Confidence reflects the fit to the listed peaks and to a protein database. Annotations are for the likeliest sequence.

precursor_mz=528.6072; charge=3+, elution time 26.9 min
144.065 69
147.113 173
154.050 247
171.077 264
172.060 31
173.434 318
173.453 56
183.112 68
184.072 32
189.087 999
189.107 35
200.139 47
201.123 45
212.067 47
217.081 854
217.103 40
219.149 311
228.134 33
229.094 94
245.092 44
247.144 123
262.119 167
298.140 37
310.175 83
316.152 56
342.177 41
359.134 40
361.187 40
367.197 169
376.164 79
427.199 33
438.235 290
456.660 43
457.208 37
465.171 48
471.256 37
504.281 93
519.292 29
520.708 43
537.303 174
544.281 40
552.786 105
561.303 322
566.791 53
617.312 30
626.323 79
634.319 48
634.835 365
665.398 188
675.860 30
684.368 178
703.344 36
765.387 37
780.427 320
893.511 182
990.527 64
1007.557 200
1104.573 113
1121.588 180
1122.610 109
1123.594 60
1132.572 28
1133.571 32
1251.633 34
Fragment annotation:
a2 189.087
b2 217.081
y11++ 634.835
y10++ 561.303
y7 780.427
VF-CO internal 219.149
y4 438.235
y9 1007.557
y6 665.398
y8 893.511
y10 1121.588
y12++ 684.368
y5 537.303
y1 147.113
y3 367.197
FN internal 262.119
VF internal 247.144
y10-NH3 1104.573
y10-NH3++ 552.786
NN internal 229.094
y9++ 504.281
y2 310.175
FNN internal 376.164
y11-NH3++ 626.323
y9-NH3 990.527
b3 316.152
NL-CO internal 200.139
NNL internal 342.177
VFN internal 361.187
NLDK internal 471.256
b3-H2O 298.140
y11-NH3 1251.633
NL internal 228.134
y12-NH3++ 675.860
Ranking:
1. SEVFNNLDKVAGYK - high
Elemental formula: C71H110N18O23
Theoretical neutral mass: 1582.7991 Da
Explained intensity: 75%
Cleavages seen: 12 of 13
Species: Clostridioides difficile

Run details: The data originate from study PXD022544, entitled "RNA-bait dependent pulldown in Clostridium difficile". Species sampled: Clostridioides difficile 630. Recorded for this sample: strain: 630; material: cell lysate; extract: RNA-bait pull-down eluate (streptavidin beads). The digestion used trypsin. Instrument: Orbitrap Fusion; fragmentation: HCD.